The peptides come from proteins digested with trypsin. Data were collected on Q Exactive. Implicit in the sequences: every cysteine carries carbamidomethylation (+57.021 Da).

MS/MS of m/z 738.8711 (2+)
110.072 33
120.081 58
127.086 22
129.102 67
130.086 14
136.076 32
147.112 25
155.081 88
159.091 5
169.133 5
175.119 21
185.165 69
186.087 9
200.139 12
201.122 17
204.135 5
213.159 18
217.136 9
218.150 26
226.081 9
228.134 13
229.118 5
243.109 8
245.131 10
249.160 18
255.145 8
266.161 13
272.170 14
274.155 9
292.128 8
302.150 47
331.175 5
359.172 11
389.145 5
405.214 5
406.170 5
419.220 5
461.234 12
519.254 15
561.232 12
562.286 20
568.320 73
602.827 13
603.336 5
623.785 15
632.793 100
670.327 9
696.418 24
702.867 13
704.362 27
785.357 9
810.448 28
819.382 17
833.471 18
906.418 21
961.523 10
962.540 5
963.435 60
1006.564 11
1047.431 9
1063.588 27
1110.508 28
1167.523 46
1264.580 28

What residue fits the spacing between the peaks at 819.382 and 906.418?
gap=87.036; residue=serine (S); residue mass=87.032

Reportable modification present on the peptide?
No, none to report.

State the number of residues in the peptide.
15 amino acid residues.

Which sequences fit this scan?
VLPGFGSDAATNEAK (confidence 0.99)

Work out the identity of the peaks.
imm F (120.081); internal PG-CO (127.086); y1-H2O (129.102); y1-NH3 (130.086); y1 (147.112); internal PG (155.081); a2 (185.165); y2-H2O (200.139); y2-NH3 (201.122); b2 (213.159); y2 (218.150); internal FGS (292.128); internal PGF (302.150); internal PGFG (359.172); y4 (461.234); internal PGFGSD (561.232); y5 (562.286); y13-H2O++ (623.785); y13++ (632.793); y7 (704.362); y8 (819.382); y9 (906.418); y10 (963.435); y11 (1110.508); y12 (1167.523); y13 (1264.580)

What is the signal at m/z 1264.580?
At m/z 1264.580 the ion is y13, which denotes the last 13 residues (PGFGSDAATNEAK), charge 1+.

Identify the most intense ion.
m/z 632.793 is identified as y13++, representing the last 13 residues (PGFGSDAATNEAK), charge 2+.

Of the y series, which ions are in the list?
y1, y2, y4, y5, y7, y8, y9, y10, y11, y12 and y13.

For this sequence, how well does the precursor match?
The deviation from the calculated m/z of 738.8701 is +1.4 ppm.